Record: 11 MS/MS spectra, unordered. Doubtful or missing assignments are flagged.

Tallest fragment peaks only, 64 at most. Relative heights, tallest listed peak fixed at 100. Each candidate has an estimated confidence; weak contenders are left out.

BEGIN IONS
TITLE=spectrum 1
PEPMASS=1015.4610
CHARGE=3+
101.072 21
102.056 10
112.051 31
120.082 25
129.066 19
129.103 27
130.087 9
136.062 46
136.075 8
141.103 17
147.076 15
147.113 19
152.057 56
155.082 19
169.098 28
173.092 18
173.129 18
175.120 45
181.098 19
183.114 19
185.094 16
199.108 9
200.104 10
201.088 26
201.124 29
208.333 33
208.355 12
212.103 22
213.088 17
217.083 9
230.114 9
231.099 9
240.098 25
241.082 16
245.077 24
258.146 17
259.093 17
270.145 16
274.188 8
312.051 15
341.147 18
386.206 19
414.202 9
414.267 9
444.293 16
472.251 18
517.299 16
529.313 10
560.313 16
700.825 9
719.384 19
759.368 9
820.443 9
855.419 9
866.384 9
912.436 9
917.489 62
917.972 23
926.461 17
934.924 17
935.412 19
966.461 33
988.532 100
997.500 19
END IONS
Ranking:
#1 LRSDS[Phospho]NLSSSGDAGAAEETQPATTTLEQK, 65%
#2 LRS[Phospho]DSNLSSSGDAGAAEETQPATTTLEQK, 10%
#3 LRSDSNLS[Phospho]SSGDAGAAEETQPATTTLEQK, 5%
The fragments leave the site open.
Annotation (first sequence): 988.532: y9 | 129.103: y1-H2O | 101.072: immonium Q | 147.113: y1 | 386.206: y3-H2O | 472.251: b4 | 258.146: y2-NH3 | 517.299: y4 | 270.145: int PAT | 200.104: int AGA | 102.056: immonium E | 700.825: b15-H3PO4²⁺ | 820.443: y7 | 866.384: b7 | 130.087: y1-NH3

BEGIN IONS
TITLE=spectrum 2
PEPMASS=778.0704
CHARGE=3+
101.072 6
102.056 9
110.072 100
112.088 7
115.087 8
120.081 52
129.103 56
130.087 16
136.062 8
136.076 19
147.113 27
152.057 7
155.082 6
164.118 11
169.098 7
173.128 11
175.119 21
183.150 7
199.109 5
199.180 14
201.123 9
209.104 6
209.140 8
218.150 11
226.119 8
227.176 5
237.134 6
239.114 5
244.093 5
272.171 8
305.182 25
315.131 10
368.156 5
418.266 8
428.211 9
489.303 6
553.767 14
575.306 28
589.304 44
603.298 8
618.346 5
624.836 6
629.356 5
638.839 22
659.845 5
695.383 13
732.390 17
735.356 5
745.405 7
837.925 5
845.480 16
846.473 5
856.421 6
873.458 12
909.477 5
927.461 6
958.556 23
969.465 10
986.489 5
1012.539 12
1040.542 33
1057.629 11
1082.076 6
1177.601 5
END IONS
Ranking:
#1 VS[Phospho]STLDRDAIHVLINEAISAK, 75%
#2 VSS[Phospho]TLDRDAIHVLINEAISAK, 15%
#3 VSST[Phospho]LDRDAIHVLINEAISAK, 10%
The fragments leave the site open.
Annotation (first sequence): 110.072: immonium H | 129.103: y1-H2O | 589.304: b11-H3PO4²⁺ | 1040.542: b10-H3PO4 | 147.113: y1 | 305.182: y3 | 958.556: y9 | 638.839: b12-H3PO4²⁺ | 732.390: y7 | 845.480: y8 | 130.087: y1-NH3 | 199.180: int LI-CO | 695.383: b13-H3PO4²⁺ | 873.458: b16-H3PO4²⁺ | 218.150: y2 | 1057.629: y10 | 315.131: int NEA | 201.123: y2-NH3 | 102.056: immonium E | 428.211: int INEA | 209.140: int HV-CO | 418.266: y4 | 169.098: b2-H3PO4 | 112.088: immonium R-NH3 | 745.405: prec-H3PO4³⁺ | 489.303: y5 | 856.421: b8-H3PO4 | 927.461: b9-H3PO4 | 237.134: int HV | 244.093: int NE | 227.176: int LI | 735.356: b13-H2O²⁺ | 1177.601: b11-H3PO4 | 618.346: y6

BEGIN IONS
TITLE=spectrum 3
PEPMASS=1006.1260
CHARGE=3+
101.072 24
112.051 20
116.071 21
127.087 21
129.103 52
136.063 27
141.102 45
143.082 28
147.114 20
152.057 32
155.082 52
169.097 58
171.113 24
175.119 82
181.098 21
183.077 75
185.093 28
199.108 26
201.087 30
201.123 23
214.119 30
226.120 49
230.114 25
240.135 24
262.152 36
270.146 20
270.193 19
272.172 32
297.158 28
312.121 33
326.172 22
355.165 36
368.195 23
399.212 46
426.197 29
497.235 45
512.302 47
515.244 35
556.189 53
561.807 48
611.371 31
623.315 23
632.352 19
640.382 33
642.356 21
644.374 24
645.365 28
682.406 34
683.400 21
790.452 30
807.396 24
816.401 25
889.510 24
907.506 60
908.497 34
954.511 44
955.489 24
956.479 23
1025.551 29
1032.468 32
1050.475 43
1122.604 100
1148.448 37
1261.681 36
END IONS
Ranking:
#1 AAAATEPEVVSTGVDAVSAAAPSSSSSSS[Phospho]SQK, 20%
#2 AAAATEPEVVSTGVDAVSAAAPSSSSSS[Phospho]SSQK, 15%
#3 AAAATEPEVVSTGVDAVSAAAPSSSSSSSS[Phospho]QK, 10%
#4 AAAATEPEVVSTGVDAVSAAAPSSSSS[Phospho]SSSQK, 10%
The fragments leave the site open.
Annotation (first sequence): 129.103: y1-H2O | 497.235: b6-H2O | 1050.475: y11-H3PO4 | 1148.448: y11 | 515.244: b6 | 214.119: b3 | 143.082: b2 | 101.072: immonium Q | 368.195: b5-H2O | 147.114: y1

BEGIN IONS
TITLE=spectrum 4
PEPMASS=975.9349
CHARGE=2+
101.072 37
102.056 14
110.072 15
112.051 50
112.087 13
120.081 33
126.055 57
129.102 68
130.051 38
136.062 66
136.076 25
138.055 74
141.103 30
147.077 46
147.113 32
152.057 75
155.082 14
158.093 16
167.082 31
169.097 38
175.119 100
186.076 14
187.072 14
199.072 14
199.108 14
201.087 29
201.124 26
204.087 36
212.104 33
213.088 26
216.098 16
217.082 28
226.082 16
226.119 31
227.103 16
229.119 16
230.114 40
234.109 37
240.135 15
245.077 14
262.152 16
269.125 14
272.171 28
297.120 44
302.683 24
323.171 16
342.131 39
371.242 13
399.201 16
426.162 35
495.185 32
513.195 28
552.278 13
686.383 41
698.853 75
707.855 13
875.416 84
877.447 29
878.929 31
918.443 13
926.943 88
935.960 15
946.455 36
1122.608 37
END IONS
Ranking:
#1 [Gln->pyro-Glu]-QNAESLS[Phospho]VIAPATEESNK, 85%
Annotation: 926.943: prec-H3PO4²⁺ | 875.416: y8 | 129.102: y1-H2O | 297.120: b3 | 101.072: immonium Q | 946.455: y9 | 426.162: b4 | 495.185: b5-H2O | 147.113: y1 | 513.195: b5 | 226.082: b2 | 269.125: a3 | 102.056: immonium E

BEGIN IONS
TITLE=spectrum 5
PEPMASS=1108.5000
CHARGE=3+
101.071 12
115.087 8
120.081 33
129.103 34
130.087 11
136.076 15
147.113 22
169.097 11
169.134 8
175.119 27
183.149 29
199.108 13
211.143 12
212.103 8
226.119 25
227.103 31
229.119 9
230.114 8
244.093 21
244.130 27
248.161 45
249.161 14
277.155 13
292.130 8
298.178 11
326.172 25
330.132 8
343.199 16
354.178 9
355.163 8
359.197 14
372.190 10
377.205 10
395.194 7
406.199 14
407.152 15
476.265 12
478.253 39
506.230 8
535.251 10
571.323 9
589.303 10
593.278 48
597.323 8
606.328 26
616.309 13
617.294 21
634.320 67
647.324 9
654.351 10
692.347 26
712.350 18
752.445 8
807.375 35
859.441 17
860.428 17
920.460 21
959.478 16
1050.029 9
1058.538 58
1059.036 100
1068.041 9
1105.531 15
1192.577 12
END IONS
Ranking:
#1 KDQYVPEVS[Phospho]ALDFTQNSESGQLDVDTETK, 65%
#2 KDQYVPEVSALDFTQNS[Phospho]ESGQLDVDTETK, 20%
#3 KDQYVPEVSALDFT[Phospho]QNSESGQLDVDTETK, 10%
The fragments leave the site open.
Annotation (first sequence): 634.320: b5 | 593.278: y5 | 248.161: y2 | 478.253: y4 | 807.375: y7 | 129.103: y1-H2O | 120.081: immonium F | 227.103: b2-NH3 | 244.130: b2 | 606.328: a5 | 692.347: y6 | 226.119: b2-H2O | 326.172: int VPE | 147.113: y1 | 920.460: y8 | 617.294: b5-NH3 | 244.093: int DQ | 860.428: b7 | 959.478: b8 | 136.076: immonium Y | 1105.531: y10 | 359.197: y3-H2O | 616.309: b5-H2O | 101.071: immonium Q | 1192.577: y11 | 130.087: y1-NH3 | 377.205: y3 | 535.251: b4 | 372.190: b3 | 229.119: int EV | 354.178: b3-H2O | 355.163: b3-NH3 | 292.130: int QY | 230.114: int TQ | 330.132: int DVD | 212.103: int TQ-H2O

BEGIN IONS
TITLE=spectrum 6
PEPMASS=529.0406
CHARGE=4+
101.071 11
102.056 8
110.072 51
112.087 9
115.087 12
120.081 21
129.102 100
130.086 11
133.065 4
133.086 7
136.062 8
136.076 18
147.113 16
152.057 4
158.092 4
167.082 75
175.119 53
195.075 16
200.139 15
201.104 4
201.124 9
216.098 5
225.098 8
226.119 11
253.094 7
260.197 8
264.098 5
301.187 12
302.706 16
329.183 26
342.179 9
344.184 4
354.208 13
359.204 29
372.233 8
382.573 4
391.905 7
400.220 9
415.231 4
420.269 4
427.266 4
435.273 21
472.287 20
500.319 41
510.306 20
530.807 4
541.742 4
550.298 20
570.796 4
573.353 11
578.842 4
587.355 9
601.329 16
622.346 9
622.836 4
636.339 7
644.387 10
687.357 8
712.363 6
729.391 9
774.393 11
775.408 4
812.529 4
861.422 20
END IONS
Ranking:
#1 RAAS[Phospho]RPRPVSLIQEIPSR, 55%
#2 RAASRPRPVS[Phospho]LIQEIPSR, 35%
The fragments leave the site open.
Annotation (first sequence): 175.119: y1 | 359.204: y3 | 472.287: y4 | 601.329: y5 | 101.071: immonium Q | 587.355: b11-H3PO4²⁺ | 342.179: y3-NH3 | 112.087: immonium R-NH3 | 729.391: y6 | 102.056: immonium E | 636.339: b11²⁺ | 712.363: y6-NH3 | 530.807: b10-H3PO4²⁺ | 570.796: b10-H2O²⁺ | 158.092: y1-NH3

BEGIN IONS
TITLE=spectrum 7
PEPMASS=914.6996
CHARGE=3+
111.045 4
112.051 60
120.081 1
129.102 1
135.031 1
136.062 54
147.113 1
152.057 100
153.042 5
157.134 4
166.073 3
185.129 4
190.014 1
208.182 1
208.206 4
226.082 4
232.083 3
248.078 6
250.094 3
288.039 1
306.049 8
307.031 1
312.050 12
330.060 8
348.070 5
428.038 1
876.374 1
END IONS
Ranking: no confident match

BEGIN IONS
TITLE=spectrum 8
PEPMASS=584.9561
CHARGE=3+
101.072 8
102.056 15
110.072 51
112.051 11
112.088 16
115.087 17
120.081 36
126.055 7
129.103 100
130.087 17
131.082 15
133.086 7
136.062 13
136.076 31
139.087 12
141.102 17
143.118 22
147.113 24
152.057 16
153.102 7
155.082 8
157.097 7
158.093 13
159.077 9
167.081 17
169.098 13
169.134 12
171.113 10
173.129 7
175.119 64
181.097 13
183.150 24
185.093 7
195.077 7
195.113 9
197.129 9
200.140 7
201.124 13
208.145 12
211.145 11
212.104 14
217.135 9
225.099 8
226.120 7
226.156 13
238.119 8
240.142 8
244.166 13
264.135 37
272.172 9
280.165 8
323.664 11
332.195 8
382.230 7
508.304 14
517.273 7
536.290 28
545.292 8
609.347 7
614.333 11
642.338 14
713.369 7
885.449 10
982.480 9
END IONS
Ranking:
#1 RRS[Phospho]PPPPPSGPPSTSR, 85%
Annotation: 175.119: y1 | 112.088: immonium R-NH3 | 158.093: y1-NH3 | 885.449: y9 | 982.480: y10 | 240.142: b4-H3PO4²⁺ | 382.230: b3-H3PO4

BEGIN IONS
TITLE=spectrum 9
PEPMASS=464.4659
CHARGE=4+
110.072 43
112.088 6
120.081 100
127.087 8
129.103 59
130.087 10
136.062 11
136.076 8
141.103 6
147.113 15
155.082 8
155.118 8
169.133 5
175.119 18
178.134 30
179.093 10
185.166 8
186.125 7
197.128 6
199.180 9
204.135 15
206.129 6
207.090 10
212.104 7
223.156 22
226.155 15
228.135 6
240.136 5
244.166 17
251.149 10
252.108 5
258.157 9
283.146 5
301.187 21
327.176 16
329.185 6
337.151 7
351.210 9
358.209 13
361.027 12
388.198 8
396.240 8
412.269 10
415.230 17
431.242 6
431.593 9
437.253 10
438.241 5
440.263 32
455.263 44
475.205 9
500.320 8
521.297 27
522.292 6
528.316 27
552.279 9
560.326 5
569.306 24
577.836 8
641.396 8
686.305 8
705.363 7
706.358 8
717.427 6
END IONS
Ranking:
#1 KASAPS[Phospho]SNGDAATGANISR, 15%
#2 KASAPSS[Phospho]NGDAATGANISR, 15%
#3 KASAPSSNGDAAT[Phospho]GANISR, 15%
#4 DDT[Phospho]VSRGDAEEKARPK with an M+1 precursor, 10%
Annotation (first sequence): 455.263: b5 | 175.119: y1 | 358.209: b4 | 437.253: b5-H2O | 112.088: immonium R-NH3 | 228.135: b5²⁺ | 438.241: b5-NH3

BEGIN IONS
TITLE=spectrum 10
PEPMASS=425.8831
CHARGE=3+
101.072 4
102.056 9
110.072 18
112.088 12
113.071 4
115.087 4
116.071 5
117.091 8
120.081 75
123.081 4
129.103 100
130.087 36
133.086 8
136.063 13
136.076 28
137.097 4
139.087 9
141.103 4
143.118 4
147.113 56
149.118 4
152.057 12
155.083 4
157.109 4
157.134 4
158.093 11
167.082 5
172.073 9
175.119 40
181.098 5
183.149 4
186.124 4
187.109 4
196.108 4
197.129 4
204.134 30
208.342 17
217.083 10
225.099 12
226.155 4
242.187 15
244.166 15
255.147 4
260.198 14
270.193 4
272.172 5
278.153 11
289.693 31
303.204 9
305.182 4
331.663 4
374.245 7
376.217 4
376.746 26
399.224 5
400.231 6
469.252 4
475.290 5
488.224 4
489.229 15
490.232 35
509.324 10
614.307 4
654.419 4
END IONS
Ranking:
#1 KISFT[Phospho]GSTAVGK, 45%
#2 KISFTGS[Phospho]TAVGK, 35%
#3 KIS[Phospho]FTGSTAVGK, 15%
The fragments leave the site open.
Annotation (first sequence): 129.103: y1-H2O | 120.081: immonium F | 147.113: y1 | 130.087: y1-NH3 | 204.134: y2 | 242.187: b2 | 303.204: y3 | 374.245: y4 | 475.290: y5 | 187.109: y2-NH3 | 186.124: y2-H2O

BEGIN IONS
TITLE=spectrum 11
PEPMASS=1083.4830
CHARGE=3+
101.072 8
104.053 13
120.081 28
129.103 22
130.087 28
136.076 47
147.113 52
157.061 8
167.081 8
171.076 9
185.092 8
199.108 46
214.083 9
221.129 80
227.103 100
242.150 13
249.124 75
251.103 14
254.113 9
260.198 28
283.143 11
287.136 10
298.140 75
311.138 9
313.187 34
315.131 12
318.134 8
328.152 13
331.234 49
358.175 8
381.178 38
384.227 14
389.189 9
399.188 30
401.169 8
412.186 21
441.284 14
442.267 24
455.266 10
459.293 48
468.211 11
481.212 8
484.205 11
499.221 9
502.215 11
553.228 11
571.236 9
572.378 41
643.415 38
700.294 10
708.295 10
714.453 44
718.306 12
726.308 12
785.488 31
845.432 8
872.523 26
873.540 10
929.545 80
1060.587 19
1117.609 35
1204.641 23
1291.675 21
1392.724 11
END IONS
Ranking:
#1 TFYSSSAFS[Phospho]PSSETPEATSSGMGSAAALQALK, 60%
#2 TFYSSSAFSPSSET[Phospho]PEATSSGMGSAAALQALK, 10%
#3 TFYSSS[Phospho]AFSPSSETPEATSSGMGSAAALQALK, 10%
#4 TFYSSSAFSPS[Phospho]SETPEATSSGMGSAAALQALK, 5%
The fragments leave the site open.
Annotation (first sequence): 227.103: int PE | 929.545: y10 | 221.129: a2 | 249.124: b2 | 298.140: int PEA | 147.113: y1 | 331.234: y3 | 459.293: y4 | 136.076: immonium Y | 199.108: int TP | 714.453: y7 | 572.378: y5 | 643.415: y6 | 1117.609: y12 | 313.187: int ALQ | 785.488: y8 | 399.188: int TPEA | 260.198: y2 | 130.087: y1-NH3 | 120.081: immonium F | 872.523: y9 | 442.267: y4-NH3 | 1204.641: y13 | 129.103: y1-H2O | 412.186: b3 | 1291.675: y14 | 1060.587: y11 | 441.284: y4-H2O | 251.103: int YS | 384.227: int AALQ | 328.152: int ETP | 104.053: immonium M | 242.150: int LQ | 726.308: b7-H2O | 283.143: int FY-CO | 502.215: int PSSET | 1392.724: y15 | 287.136: int GSAA | 311.138: int FY | 499.221: b4 | 101.072: immonium Q | 481.212: b4-H2O | 167.081: int PS-H2O | 845.432: y18²⁺ | 185.092: int PS | 401.169: int PSSE

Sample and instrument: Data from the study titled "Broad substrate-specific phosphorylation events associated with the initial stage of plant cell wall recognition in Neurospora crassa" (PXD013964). The sample was prepared from Neurospora crassa. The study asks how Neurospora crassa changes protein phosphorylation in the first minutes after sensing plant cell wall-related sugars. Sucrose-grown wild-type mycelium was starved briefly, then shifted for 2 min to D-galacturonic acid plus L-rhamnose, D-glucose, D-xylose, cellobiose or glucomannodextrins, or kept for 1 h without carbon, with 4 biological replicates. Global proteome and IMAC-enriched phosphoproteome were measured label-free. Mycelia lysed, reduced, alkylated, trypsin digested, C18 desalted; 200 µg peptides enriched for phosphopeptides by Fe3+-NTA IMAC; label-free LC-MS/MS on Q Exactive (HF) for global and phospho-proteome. The proteins underwent trypsin digestion.